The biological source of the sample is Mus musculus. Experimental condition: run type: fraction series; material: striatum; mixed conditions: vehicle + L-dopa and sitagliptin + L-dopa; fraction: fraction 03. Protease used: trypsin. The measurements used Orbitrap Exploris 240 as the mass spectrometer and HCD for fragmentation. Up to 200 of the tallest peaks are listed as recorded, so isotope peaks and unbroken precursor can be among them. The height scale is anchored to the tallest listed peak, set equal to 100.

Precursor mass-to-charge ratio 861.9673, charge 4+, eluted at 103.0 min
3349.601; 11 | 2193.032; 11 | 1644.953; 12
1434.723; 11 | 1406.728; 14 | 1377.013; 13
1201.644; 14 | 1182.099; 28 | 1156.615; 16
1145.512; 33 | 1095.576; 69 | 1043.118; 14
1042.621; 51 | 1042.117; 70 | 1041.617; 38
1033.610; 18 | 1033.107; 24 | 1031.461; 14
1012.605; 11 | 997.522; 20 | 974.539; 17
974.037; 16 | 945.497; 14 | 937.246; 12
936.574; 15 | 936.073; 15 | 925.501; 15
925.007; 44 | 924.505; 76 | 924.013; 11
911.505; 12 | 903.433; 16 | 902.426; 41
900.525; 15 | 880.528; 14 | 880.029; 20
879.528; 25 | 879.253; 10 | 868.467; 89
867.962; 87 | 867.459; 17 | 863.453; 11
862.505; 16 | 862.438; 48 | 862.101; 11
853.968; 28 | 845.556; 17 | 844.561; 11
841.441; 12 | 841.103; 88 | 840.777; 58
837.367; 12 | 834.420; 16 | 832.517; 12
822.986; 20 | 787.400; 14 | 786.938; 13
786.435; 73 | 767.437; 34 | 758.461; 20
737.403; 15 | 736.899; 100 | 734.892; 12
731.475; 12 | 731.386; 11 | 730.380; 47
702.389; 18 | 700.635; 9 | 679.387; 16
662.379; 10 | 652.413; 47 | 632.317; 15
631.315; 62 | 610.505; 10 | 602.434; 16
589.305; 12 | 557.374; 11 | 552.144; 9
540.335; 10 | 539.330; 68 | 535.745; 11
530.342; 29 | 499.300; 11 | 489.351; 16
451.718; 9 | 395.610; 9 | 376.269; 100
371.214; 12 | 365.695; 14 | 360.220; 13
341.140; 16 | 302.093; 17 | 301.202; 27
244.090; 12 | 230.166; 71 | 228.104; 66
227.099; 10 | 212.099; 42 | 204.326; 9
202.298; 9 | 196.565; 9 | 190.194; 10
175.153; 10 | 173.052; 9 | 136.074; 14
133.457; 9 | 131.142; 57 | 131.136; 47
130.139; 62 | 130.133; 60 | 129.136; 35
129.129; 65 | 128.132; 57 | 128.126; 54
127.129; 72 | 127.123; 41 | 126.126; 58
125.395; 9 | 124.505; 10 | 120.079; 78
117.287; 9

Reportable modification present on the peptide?
Yes. Modification list: a TMT 6/10/11-plex tag on the N-terminus, a TMT 6/10/11-plex tag on K19 and a TMT 6/10/11-plex tag on K26.

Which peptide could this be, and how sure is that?
[+229.1629]-DATNVGDEGGFAPNILENK[+229.1629]EALELLK[+229.1629]
Confidence: 0.98

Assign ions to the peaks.
immonium F = 120.079, reporter ion = 126.126, reporter ion = 127.123, reporter ion = 127.129, reporter ion = 128.126, reporter ion = 128.132, reporter ion = 129.129, reporter ion = 129.136, reporter ion = 130.133, reporter ion = 130.139, reporter ion = 131.136, reporter ion = 131.142, whole tag = 230.166, internal EGG = 244.090, internal GDE = 302.093, y1 = 376.269, y2 = 489.351, y3 = 602.434, b4 = 631.315, b4 isotope = 632.317, a5 = 702.389, b5 = 730.380, b5 isotope = 731.386, y4 = 731.475, y9++ = 758.461, b6 = 787.400, y10++ = 822.986, y5 = 844.561, y11++ = 879.528, y11++ isotope = 880.029, y11++ 2nd isotope = 880.528, b7 = 902.426, b7 isotope = 903.433, y12++ = 936.073, y12++ isotope = 936.574, b8 = 1031.461, y14-NH3++ = 1033.107, y14-NH3++ isotope = 1033.610, y14++ = 1041.617, y14++ isotope = 1042.117, y14++ 2nd isotope = 1042.621, y14++ 3rd isotope = 1043.118, b10 = 1145.512, y10 = 1644.953
Likely co-fragmented peptide: [+229.1629]-APTIEQMK[+229.1629]DVYIVQDLM[+15.9949]ETDLYK[+229.1629] [z=4] - b3 = 499.300, y2 = 539.330, y3 = 652.413, y4 = 767.437, y6 = 997.522